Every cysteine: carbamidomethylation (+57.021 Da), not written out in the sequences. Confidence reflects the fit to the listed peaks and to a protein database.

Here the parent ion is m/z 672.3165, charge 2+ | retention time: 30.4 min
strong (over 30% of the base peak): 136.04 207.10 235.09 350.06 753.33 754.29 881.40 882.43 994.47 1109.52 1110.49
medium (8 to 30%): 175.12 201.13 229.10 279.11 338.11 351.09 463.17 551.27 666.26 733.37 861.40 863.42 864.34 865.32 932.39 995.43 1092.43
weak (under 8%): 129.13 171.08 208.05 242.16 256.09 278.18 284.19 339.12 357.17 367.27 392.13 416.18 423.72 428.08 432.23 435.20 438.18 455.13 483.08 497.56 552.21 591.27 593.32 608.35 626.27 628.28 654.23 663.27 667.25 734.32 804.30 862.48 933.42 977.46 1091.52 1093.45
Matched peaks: y(1) +R at 175.12; y(2) +Y at 338.11; y(4) +NV at 551.27; y(5) +D at 666.26; y(6) +S at 753.33; y(7) +Q at 881.40; y(8) +L at 994.47; y(9) +D at 1109.52; b(2) +AY at 235.09; b(3) +D at 350.06; b(4) +L at 463.17; b(5) +Q at 591.27; y(7)-H2O at 863.42; y(7)-NH3 at 864.34; y(8)-NH3 at 977.46; y(9)-H2O at 1091.52; y(9)-NH3 at 1092.43; a(2) at 207.10; a(4) at 435.20; precursor-H2O(2+) at 663.27; immonium Y at 136.04; b(3) isotope at 351.09; y(4) isotope at 552.21; y(5) isotope at 667.25; y(6) isotope at 754.29; y(7)-NH3 isotope at 865.32; y(7) isotope at 882.43; y(8) isotope at 995.43; y(9)-NH3 isotope at 1093.45; y(9) isotope at 1110.49
Assignment: AYDLQSDNVYR
Probability correct: 0.99
Lower-ranked matches: none
Calculated mass: 1342.6153 Da
Bonds covered: 8 of 10
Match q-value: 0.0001
Source protein: Nebulin (NEB, P20929)
Position in protein: 6046-6056
Neutral mass: 1342.618 Da
Order taken from the database: A1-Y2, N8-V9

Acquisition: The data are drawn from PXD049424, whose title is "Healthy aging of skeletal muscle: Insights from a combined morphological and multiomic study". The sample under study is from Homo sapiens. Sample details: material: skeletal muscle biopsy; clinical group: healthy (no neuromuscular disorder); extract: whole tissue protein lysate, tryptic digest. Digestion was done with trypsin. The instrument in this experiment was Orbitrap Fusion Lumos; ions were fragmented by HCD. The fragment scans are low resolution (about ±0.5 m/z).